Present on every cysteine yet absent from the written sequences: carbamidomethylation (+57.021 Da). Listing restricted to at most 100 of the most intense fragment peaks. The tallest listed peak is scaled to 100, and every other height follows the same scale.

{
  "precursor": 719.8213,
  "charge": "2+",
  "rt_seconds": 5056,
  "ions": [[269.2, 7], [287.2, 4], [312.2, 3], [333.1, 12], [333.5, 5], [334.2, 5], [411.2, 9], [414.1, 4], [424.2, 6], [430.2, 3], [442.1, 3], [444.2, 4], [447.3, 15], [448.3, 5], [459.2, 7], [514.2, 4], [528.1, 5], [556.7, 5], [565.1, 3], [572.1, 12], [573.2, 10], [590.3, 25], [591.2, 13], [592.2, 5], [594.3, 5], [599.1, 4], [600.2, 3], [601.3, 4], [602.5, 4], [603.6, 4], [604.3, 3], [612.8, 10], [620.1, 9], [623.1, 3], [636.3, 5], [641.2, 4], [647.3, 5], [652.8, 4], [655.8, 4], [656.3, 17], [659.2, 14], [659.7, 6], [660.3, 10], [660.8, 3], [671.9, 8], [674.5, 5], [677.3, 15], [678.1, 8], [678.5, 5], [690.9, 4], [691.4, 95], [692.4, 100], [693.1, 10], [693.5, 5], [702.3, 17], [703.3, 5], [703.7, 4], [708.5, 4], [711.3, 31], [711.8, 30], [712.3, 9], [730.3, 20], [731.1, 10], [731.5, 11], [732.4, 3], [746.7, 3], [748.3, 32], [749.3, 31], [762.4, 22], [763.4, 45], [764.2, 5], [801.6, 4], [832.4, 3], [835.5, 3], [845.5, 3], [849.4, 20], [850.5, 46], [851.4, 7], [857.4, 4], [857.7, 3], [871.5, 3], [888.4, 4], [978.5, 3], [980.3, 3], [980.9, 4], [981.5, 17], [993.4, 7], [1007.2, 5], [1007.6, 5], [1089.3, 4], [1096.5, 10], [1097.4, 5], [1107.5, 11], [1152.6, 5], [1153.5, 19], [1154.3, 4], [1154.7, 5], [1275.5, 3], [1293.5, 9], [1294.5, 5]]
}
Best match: GASAGDMSAPFNWK, probability 0.99
Calculated mass: 1437.6347 Da; Error: -4.6 ppm; Share of listed intensity explained: 40%; Bond coverage: 8 of 13; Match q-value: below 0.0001; Species: Prymnesium parvum; Stretches of unproven order: G1-A4, G5-D6, W13-K14
Interpreted peaks:
b4-H2O: 269.2
b4: 287.2
y2: 333.1
y3-NH3: 430.2
y3: 447.3
y3 isotope: 448.3
b6: 459.2
b7: 590.3
b7 isotope: 591.2
y4: 594.3
b8-H2O: 659.2
b8: 677.3
b8 isotope: 678.1
y5: 691.4
precursor-H2O++: 711.3
precursor-NH3++: 711.8
b9-H2O: 730.3
b9-H2O isotope: 731.1
b9: 748.3
y6: 762.4
y7-NH3: 832.4
b10: 845.5
y7: 849.4
y10: 1152.6
b13-NH3: 1275.5
y12-NH3: 1293.5
y12-NH3 isotope: 1294.5

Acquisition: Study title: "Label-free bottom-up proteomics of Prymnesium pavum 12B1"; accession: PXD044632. The sample was sourced from Prymnesium parvum. Sample details: strain: 12B1; material: lyophilized cell pellet; extract: tryptic peptides (urea/SDS lysate). Enzymatic digestion was performed using trypsin. Fragmentation: CID; instrument: Orbitrap Fusion. Low-resolution MS/MS; allow 0.5 m/z on fragment masses.